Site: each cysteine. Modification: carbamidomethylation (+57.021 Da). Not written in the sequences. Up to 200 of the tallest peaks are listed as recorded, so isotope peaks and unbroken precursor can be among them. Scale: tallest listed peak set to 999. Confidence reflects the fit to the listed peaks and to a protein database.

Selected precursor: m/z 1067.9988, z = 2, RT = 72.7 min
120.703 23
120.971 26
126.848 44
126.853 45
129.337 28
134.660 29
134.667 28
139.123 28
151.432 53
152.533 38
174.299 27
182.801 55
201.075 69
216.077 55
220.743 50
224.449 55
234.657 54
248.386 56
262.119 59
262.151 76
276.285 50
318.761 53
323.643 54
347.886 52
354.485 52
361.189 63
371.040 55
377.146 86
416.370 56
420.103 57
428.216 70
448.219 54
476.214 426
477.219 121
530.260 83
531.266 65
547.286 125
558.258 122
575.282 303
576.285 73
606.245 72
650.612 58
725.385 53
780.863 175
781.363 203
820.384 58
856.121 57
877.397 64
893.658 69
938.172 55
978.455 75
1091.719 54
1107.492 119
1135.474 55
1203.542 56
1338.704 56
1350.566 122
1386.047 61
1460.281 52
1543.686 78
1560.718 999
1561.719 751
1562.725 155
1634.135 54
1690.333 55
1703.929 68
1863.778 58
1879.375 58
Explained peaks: 262.119 [internal-FN]; 262.151 [y2]; 361.189 [internal-FNV]; 377.146 [internal-DFN]; 448.219 [a4]; 476.214 [b4]; 477.219 [b4 isotope]; 547.286 [a5]; 558.258 [b5-NH3]; 575.282 [b5]; 576.285 [b5 isotope]; 606.245 [y5]; 780.863 [y14²⁺]; 781.363 [y14²⁺ isotope]; 820.384 [y7]; 877.397 [y8]; 978.455 [y9]; 1107.492 [y10]; 1350.566 [y12]; 1543.686 [y14-NH3]; 1560.718 [y14]; 1561.719 [y14 isotope]; 1562.725 [y14 2nd isotope]
Best match: VDFNVPINEETGTINDDSR
Match confidence: 0.99
Modifications: none; Monoisotopic mass: 2133.9815 Da; Precursor mass error: +0.7 ppm; Cleavages seen: 9 of 18; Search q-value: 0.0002; From protein: Phosphoglycerate kinase (pgk, A0A916KM93); Residues: 20-38; Organism: Dehalococcoides mccartyi; Neutral mass: 2133.983 Da; Order not shown by the fragments: V1-N4, P6-I7, N8-E9, T13-I14, N15-D17, S18-R19

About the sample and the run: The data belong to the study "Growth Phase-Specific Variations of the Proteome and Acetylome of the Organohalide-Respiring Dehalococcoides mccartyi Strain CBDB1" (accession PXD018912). The biological source of the sample is Dehalococcoides mccartyi CBDB1. Digested with trypsin.